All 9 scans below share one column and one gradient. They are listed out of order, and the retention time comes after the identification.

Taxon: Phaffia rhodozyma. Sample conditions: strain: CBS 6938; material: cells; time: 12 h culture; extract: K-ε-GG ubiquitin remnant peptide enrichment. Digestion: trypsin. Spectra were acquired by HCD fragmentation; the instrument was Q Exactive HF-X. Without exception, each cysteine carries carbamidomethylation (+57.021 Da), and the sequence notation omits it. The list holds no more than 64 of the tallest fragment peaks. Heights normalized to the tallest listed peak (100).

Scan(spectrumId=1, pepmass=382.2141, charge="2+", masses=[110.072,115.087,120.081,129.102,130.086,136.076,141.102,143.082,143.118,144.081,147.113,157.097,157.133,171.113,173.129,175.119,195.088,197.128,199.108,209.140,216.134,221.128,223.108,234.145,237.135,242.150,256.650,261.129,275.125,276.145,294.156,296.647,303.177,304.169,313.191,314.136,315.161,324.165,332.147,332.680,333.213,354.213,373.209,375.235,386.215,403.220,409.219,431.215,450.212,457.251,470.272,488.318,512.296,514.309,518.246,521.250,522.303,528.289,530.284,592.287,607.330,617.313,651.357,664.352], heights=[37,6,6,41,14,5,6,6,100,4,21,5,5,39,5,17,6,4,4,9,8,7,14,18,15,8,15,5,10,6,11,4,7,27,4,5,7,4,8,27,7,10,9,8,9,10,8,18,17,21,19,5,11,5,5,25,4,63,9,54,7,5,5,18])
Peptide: VGHHVSK
Reliability: near certain, 99%
Fragment annotation:
110.072: imm. H
129.102: a2
130.086: y1-NH3
147.113: y1
157.097: b2
216.134: y2-H2O
234.145: y2
276.145: b3-H2O
294.156: b3
304.169: y5++
324.165: y6-NH3++
332.147: int GHH
332.680: y6++
333.213: y3
373.209: precursor-H2O++
403.220: a4
431.215: b4
470.272: y4
530.284: b5
607.330: y5
617.313: b6
664.352: y6
RT: 8.9 min

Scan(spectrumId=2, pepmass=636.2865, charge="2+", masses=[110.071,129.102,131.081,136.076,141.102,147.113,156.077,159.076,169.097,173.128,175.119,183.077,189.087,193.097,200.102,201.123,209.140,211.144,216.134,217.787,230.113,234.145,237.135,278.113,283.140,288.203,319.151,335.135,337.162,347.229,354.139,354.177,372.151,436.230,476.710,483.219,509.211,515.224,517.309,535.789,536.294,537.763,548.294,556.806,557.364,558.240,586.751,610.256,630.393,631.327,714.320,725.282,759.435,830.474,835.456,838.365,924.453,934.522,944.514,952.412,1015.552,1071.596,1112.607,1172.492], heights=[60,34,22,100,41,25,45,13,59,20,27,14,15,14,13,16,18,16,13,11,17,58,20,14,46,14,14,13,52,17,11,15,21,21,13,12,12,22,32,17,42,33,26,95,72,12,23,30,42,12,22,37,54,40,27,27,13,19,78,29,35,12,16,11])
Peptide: VGYNLDTHSEH
Reliability: near certain, 99%
Fragment annotation:
110.071: imm. H
129.102: a2
136.076: imm. Y
156.077: y1
335.135: int GYN
354.139: y3-H2O
372.151: y3
476.710: y8++
509.211: y4
558.240: y9++
586.751: y10++
610.256: y5
725.282: y6
838.365: y7
952.412: y8
1172.492: y10
RT: 48.9 min

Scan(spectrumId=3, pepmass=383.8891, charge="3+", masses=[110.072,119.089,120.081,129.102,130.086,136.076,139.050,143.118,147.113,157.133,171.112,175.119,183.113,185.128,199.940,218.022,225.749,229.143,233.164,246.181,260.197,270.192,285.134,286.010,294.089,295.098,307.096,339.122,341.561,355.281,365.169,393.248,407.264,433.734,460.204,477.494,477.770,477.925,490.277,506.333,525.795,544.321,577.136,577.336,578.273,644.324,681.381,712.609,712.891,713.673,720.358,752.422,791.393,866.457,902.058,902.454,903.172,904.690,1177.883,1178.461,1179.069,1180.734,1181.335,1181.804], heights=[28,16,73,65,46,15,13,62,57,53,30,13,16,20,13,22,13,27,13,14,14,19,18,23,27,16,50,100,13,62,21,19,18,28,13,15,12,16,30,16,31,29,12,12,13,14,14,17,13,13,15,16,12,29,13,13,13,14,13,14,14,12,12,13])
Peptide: VALNAHHFLK
Reliability: near certain, 99%
Fragment annotation:
110.072: imm. H
120.081: imm. F
129.102: y1-H2O
130.086: y1-NH3
143.118: a2
147.113: y1
171.112: b2
260.197: y2
407.264: y3
433.734: y7++
460.204: int NAHH
490.277: y8++
525.795: y9++
544.321: y4
681.381: y5
752.422: y6
866.457: y7
RT: 50.5 min

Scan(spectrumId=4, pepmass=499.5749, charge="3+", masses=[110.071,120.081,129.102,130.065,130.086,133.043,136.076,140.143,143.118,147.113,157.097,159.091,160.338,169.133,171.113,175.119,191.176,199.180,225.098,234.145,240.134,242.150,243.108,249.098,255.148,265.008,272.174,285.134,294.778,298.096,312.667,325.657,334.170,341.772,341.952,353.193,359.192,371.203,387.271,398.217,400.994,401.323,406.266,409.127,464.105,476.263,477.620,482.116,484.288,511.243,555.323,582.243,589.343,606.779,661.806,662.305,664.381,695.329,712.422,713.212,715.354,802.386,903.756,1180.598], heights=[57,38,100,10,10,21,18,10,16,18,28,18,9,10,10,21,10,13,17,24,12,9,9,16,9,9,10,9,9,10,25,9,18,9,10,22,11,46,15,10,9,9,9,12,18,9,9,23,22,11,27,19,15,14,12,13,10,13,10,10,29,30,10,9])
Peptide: (carb)-IQHCISCAIHSK
Reliability: very likely, 90%
Fragment annotation:
110.071: imm. H
129.102: a1
130.086: y1-NH3
133.043: imm. C(cam)
147.113: y1
157.097: b1
225.098: int HS
234.145: y2
298.096: int HC
353.193: y3-H2O
371.203: y3
484.288: y4
555.323: y5
582.243: b4
606.779: y10++
661.806: y11-H2O++
662.305: y11-NH3++
695.329: b5
715.354: y6
802.386: y7
RT: 66.0 min

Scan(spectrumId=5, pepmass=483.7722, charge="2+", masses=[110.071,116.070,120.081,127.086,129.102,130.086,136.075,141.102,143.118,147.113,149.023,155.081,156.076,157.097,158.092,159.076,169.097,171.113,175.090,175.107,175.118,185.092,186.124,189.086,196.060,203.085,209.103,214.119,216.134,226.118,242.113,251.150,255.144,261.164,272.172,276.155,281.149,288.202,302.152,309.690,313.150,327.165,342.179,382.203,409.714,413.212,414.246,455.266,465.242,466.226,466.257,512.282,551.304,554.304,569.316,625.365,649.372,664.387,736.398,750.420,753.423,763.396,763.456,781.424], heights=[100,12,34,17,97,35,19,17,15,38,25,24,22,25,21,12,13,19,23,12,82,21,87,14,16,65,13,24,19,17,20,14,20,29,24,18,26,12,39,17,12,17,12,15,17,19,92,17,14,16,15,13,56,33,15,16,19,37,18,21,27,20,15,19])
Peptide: NVQLVHEK
Reliability: near certain, 99%
Fragment annotation:
110.071: imm. H
129.102: y1-H2O
130.086: y1-NH3
147.113: y1
186.124: a2
214.119: b2
276.155: y2
342.179: b3
413.212: y3
455.266: b4
512.282: y4
625.365: y5
736.398: y6-NH3
753.423: y6
RT: 15.8 min

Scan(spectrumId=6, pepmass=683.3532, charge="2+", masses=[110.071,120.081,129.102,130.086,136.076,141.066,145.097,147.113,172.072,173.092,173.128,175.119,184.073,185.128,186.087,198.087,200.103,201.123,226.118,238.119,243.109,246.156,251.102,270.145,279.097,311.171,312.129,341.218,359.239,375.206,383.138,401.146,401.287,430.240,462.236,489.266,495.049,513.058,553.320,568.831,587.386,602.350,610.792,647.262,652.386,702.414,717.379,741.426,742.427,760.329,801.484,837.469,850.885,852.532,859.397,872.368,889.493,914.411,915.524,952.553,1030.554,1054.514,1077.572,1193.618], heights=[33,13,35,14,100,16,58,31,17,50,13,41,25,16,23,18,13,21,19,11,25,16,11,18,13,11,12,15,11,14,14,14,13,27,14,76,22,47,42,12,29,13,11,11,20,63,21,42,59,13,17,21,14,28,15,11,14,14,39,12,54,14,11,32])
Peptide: TAYDNVN(deam)SVLIR
Reliability: near certain, 99%
Fragment annotation:
136.076: imm. Y
145.097: a2
173.092: b2
175.119: y1
401.287: y3
587.386: y5
647.262: b6-NH3
702.414: y6
801.484: y7
915.524: y8
1030.554: y9
1193.618: y10
RT: 73.3 min

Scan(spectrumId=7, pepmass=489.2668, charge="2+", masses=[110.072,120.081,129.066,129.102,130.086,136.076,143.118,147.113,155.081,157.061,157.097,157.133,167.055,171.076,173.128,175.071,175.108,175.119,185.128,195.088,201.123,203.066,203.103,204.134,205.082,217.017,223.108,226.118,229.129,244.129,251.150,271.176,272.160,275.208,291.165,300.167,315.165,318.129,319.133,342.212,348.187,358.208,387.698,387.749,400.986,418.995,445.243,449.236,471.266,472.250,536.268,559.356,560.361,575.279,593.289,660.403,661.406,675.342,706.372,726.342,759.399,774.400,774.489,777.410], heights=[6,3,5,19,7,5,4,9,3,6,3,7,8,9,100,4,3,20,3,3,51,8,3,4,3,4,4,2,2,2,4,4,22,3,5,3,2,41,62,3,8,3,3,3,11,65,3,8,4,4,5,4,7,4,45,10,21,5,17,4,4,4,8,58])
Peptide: TVAIGSTGSGK
Reliability: near certain, 99%
Fragment annotation:
129.102: y1-H2O
130.086: y1-NH3
147.113: y1
157.133: int AI-CO
173.128: a2
185.128: int AI
201.123: b2
204.134: y2
272.160: b3
291.165: y3
348.187: y4
449.236: y5
536.268: y6
575.279: y7-H2O
593.289: y7
706.372: y8
759.399: y9-H2O
774.400: b9
777.410: y9
RT: 15.6 min

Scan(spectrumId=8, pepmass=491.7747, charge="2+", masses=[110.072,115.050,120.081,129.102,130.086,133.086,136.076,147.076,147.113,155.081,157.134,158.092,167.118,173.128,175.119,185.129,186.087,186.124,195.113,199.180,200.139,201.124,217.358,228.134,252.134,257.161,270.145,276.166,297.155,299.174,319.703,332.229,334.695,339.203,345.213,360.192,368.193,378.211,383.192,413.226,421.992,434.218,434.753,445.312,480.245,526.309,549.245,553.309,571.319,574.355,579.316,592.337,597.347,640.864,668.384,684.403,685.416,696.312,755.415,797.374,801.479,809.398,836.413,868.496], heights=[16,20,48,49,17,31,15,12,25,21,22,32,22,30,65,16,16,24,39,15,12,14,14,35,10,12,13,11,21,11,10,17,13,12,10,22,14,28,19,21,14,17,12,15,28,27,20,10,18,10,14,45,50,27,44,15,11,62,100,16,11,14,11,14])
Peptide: (carb)-ALSAALHTR
Reliability: very likely, 90%
Fragment annotation:
110.072: imm. H
115.050: b1
158.092: y1-NH3
175.119: y1
200.139: a2
228.134: b2
276.166: y2
297.155: b3-H2O
299.174: y5++
334.695: y6++
368.193: b4-H2O
378.211: y7++
413.226: y3
434.753: y8++
526.309: y4
597.347: y5
668.384: y6
755.415: y7
868.496: y8
RT: 62.4 min

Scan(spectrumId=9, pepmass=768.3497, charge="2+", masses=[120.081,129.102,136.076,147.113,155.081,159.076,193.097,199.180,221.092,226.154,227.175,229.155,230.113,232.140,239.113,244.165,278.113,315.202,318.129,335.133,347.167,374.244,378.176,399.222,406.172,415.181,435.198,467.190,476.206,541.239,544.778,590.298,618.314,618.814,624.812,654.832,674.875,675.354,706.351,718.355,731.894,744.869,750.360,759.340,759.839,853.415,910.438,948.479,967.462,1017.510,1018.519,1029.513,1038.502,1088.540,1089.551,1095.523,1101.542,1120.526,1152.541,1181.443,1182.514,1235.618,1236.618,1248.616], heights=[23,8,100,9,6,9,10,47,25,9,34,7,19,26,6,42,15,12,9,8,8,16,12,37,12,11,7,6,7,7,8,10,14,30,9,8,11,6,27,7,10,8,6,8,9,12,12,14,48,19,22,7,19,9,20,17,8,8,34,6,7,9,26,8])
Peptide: YGYGGAGGFGGGGYAPK
Reliability: near certain, 99%
Fragment annotation:
120.081: imm. F
129.102: y1-H2O
136.076: imm. Y
147.113: y1
193.097: a2
221.092: b2
226.154: y2-H2O
244.165: y2
278.113: int GYG
315.202: y3
335.133: int GYGG
706.351: y8
759.340: precursor-H2O++
759.839: precursor-NH3++
853.415: y9
910.438: y10
967.462: y11
1038.502: y12
1095.523: y13
1152.541: y14
RT: 59.3 min